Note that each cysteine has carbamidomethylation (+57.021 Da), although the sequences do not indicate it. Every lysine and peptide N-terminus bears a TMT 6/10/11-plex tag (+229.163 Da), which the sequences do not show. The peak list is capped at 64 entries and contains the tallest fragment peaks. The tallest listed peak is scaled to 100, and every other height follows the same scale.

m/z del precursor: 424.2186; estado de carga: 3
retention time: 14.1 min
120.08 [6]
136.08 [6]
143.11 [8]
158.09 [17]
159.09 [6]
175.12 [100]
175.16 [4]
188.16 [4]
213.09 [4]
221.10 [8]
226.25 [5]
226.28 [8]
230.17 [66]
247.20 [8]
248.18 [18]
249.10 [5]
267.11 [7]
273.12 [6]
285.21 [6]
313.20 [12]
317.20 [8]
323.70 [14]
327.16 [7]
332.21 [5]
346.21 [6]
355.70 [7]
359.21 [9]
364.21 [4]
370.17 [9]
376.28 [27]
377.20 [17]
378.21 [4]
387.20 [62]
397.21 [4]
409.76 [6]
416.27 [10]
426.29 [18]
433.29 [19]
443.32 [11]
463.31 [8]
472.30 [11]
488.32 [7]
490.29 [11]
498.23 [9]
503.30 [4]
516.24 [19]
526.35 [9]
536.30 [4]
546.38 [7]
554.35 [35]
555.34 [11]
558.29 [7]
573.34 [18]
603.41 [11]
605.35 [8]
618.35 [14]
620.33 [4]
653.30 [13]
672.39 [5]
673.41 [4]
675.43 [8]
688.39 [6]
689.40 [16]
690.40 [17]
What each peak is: 158.09 [y1-NH3] | 175.12 [y1] | 230.17 [cleaved tag] | 273.12 [y2-NH3] | 327.16 [y5^2] | 370.17 [y3-NH3] | 378.21 [b4^2] | 387.20 [y3] | 426.29 [b2-CH4SO] | 490.29 [b2] | 498.23 [y4-H2O] | 516.24 [y4] | 554.35 [b3-CH4SO] | 618.35 [b3] | 653.30 [y5]
Hits:
* M[+15.9949]LQHEPDR (0.99)
Mass error: +0.1 ppm
Intensity explained: 48%
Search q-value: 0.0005
Source protein: Protein pelota homolog (PELO, Q9BRX2)
Protein positions: 284-291
Residues the ladder does not order: M1-L2, P6-D7

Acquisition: The sample was prepared from Homo sapiens. Sample conditions: strain: SaOS-2; material: osteosarcoma cells; tmt mix: MST4 overexpression and empty vector control, three replicates each. The enzyme used for digestion was trypsin. Recorded with HCD fragmentation (instrument: Orbitrap Fusion).